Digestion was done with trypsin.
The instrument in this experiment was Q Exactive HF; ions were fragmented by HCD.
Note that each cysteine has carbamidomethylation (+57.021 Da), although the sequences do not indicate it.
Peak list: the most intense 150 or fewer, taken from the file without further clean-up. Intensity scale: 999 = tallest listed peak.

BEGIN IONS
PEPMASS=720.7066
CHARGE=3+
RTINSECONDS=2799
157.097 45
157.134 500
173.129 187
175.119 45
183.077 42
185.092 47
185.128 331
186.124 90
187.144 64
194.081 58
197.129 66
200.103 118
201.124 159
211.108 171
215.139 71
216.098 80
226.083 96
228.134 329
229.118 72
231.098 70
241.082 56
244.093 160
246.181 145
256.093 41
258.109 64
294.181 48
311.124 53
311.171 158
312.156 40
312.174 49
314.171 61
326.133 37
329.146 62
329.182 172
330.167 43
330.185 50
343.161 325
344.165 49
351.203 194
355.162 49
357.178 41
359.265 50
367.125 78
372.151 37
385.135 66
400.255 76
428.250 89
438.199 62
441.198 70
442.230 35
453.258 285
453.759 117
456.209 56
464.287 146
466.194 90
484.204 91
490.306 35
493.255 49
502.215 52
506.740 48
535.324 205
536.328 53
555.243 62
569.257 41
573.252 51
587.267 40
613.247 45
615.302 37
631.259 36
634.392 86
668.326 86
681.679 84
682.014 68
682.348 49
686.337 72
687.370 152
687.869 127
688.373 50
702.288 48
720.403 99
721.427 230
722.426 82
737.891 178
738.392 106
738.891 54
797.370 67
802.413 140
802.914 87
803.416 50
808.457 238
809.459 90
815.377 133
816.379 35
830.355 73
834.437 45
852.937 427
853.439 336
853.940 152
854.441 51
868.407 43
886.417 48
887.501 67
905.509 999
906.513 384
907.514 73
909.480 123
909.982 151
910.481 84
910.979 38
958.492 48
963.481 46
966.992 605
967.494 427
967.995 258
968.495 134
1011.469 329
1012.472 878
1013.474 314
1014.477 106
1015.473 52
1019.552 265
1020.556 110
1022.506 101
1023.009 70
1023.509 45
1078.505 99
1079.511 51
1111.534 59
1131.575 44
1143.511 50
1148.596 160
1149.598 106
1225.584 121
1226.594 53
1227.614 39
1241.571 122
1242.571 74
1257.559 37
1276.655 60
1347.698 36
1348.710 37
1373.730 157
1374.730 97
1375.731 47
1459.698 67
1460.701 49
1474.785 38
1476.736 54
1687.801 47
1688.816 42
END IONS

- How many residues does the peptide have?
  Peptide length = 18 residues.

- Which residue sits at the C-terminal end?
  K (lysine).

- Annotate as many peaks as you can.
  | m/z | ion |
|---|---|
| 246.18 | y2 +VK |
| 359.27 | y3 +L |
| 490.31 | y4 +M |
| 1373.73 | y11 |
| 687.37 | y11++ |
| 1474.79 | y12 +T |
| 737.89 | y12++ |
| 802.41 | y13++ +E |
| 852.94 | y14++ +T |
| 909.48 | y15++ +I |
| 966.99 | y16++ +D |
| 228.13 | b2 +VQ |
| 343.16 | b3 +D |
| 686.34 | b6 +ITE |
| 1022.51 | y17-NH3++ |
| 211.11 | b2-NH3 |
| 326.13 | b3-NH3 |
| 668.33 | b6-H2O |
| 312.16 | DIT-H2O internal |
| 330.17 | DIT internal |
| 357.18 | QDI internal |
| 344.17 | b3 M+1 |
| 687.87 | y11++ M+1 |
| 688.37 | y11++ M+2 |
| 738.39 | y12++ M+1 |
| 738.89 | y12++ M+2 |
| 802.91 | y13++ M+1 |
| 803.42 | y13++ M+2 |
| 853.44 | y14++ M+1 |
| 853.94 | y14++ M+2 |
| 854.44 | y14++ M+3 |
| 909.98 | y15++ M+1 |
| 910.48 | y15++ M+2 |
| 910.98 | y15++ M+3 |
| 967.49 | y16++ M+1 |
| 968.00 | y16++ M+2 |
| 968.50 | y16++ M+3 |
| 1023.01 | y17-NH3++ M+1 |
| 1023.51 | y17-NH3++ M+2 |
| 1374.73 | y11 M+1 |
| 1375.73 | y11 M+2 |

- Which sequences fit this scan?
  #1 VQDITETPCVERELMLVK (confidence 99%)
Likely co-fragmented peptide: SLYDENPAEYLK (2+), giving b2 201.12, y7 834.44, y8 963.48, y9 1078.51, y10 1241.57